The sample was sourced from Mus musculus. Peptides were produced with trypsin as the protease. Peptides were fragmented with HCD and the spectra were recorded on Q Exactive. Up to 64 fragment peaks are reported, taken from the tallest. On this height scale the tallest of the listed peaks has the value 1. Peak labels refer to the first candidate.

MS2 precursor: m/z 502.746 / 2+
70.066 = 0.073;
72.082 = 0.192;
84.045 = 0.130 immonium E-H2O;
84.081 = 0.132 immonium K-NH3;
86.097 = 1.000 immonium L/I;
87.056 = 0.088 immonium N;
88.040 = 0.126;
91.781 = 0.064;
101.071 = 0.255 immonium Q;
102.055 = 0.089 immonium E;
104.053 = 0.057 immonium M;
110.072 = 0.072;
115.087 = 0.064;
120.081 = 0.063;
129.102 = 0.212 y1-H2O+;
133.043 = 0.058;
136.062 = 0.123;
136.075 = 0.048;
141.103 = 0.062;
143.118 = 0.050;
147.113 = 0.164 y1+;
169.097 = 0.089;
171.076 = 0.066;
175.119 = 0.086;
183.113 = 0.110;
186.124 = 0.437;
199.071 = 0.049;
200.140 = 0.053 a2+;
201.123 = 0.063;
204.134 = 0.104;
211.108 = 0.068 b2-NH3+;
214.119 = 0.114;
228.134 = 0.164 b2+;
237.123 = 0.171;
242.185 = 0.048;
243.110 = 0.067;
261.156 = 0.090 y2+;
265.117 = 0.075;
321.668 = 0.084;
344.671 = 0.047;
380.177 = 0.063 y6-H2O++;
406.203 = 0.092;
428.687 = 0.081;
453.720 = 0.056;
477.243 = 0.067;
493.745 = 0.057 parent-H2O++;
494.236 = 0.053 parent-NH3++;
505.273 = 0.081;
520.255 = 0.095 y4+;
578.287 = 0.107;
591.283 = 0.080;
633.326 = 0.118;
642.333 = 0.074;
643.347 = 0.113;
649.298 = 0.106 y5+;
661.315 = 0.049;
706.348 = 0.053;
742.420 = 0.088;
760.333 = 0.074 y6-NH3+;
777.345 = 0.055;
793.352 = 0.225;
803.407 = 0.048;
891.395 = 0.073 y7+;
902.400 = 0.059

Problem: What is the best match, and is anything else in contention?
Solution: LNQEMQNK
Match probability: 99%

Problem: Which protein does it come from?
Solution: BBSome complex member BBS7 (Bbs7, Q8K2G4), residues 334 to 341.

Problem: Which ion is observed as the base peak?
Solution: You are looking at immonium L/I at m/z 86.097, which corresponds to the immonium ion of leucine or isoleucine.